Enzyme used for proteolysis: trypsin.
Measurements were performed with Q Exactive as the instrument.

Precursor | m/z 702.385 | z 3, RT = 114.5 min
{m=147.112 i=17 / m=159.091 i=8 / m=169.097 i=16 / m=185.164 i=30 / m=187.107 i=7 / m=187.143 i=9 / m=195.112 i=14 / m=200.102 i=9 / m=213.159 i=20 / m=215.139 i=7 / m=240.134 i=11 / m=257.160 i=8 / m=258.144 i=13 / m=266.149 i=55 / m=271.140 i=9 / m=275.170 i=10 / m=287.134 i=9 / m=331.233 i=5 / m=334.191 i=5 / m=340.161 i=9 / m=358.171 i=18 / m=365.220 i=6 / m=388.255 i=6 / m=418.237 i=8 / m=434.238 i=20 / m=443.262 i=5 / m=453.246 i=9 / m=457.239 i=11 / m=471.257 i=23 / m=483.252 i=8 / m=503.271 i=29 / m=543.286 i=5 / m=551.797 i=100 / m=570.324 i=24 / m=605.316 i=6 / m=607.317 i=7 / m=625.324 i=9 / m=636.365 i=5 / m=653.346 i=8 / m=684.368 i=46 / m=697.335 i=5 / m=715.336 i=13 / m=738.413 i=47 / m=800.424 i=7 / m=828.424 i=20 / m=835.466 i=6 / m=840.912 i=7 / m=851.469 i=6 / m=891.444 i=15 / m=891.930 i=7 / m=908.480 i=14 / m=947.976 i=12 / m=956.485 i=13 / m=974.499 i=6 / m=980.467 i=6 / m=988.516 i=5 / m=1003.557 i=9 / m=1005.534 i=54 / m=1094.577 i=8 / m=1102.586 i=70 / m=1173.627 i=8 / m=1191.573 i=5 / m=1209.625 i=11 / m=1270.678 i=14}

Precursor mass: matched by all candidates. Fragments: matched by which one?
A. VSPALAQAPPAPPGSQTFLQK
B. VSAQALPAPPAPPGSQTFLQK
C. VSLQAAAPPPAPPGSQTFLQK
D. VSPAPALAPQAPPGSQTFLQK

Answer: B
Matched fragment ions of the b and y series: 17 for A, 20 for B, 18 for C and 13 for D.

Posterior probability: 0.99
Fragment matches:
m/z 147.112: y1
m/z 169.097: b2-H2O
m/z 187.107: b2
m/z 195.112: internal-PP
m/z 200.102: internal-AQ
m/z 240.134: b3-H2O
m/z 257.160: y2-H2O
m/z 258.144: b3
m/z 266.149: internal-PAP
m/z 271.140: internal-AQA
m/z 275.170: y2
m/z 287.134: internal-SAQ
m/z 358.171: internal-SAQA
m/z 388.255: y3
m/z 434.238: internal-PAPPA
m/z 457.239: b5
m/z 503.271: y9^2
m/z 543.286: y10-NH3^2
m/z 551.797: y10^2
m/z 570.324: b6
m/z 636.365: y5
m/z 684.368: y13^2
m/z 738.413: b8
m/z 835.466: b9
m/z 851.469: y7
m/z 908.480: y8
m/z 988.516: y9-NH3
m/z 1003.557: b11
m/z 1005.534: y9
m/z 1102.586: y10
m/z 1173.627: y11
m/z 1270.678: y12